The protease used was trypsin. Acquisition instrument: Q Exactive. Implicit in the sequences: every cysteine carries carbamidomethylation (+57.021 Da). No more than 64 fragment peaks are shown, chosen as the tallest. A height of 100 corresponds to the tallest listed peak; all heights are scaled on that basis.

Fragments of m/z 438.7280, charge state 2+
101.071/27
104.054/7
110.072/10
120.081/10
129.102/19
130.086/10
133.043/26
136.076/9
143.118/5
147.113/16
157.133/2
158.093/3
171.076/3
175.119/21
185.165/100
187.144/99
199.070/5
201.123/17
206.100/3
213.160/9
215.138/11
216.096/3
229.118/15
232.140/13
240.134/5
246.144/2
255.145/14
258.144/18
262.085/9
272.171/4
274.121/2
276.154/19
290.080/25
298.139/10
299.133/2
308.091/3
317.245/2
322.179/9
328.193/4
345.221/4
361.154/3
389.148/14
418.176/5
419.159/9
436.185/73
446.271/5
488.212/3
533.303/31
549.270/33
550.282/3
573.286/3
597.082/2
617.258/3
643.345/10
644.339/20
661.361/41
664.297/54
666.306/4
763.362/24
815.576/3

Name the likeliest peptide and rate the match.
1) IVDICEK (99%)

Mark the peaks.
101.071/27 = ?
104.054/7 = ?
110.072/10 = ?
120.081/10 = ?
129.102/19 = y1-18
130.086/10 = y1-17
133.043/26 = Imm-C(cam)
136.076/9 = ?
143.118/5 = ?
147.113/16 = y1
157.133/2 = ?
158.093/3 = ?
171.076/3 = ?
175.119/21 = ?
185.165/100 = a2
187.144/99 = ?
199.070/5 = ?
201.123/17 = int DI-28
206.100/3 = ?
213.160/9 = b2
215.138/11 = ?
216.096/3 = ?
229.118/15 = int DI
232.140/13 = ?
240.134/5 = ?
246.144/2 = ?
255.145/14 = ?
258.144/18 = y2-18
262.085/9 = int CE-28
272.171/4 = ?
274.121/2 = int IC
276.154/19 = y2
290.080/25 = int CE
298.139/10 = ?
299.133/2 = ?
308.091/3 = ?
317.245/2 = ?
322.179/9 = ?
328.193/4 = ?
345.221/4 = ?
361.154/3 = ?
389.148/14 = int DIC
418.176/5 = y3-18
419.159/9 = y3-17
436.185/73 = y3
446.271/5 = ?
488.212/3 = ?
533.303/31 = ?
549.270/33 = y4
550.282/3 = ?
573.286/3 = ?
597.082/2 = ?
617.258/3 = ?
643.345/10 = ?
644.339/20 = ?
661.361/41 = ?
664.297/54 = y5
666.306/4 = ?
763.362/24 = y6
815.576/3 = ?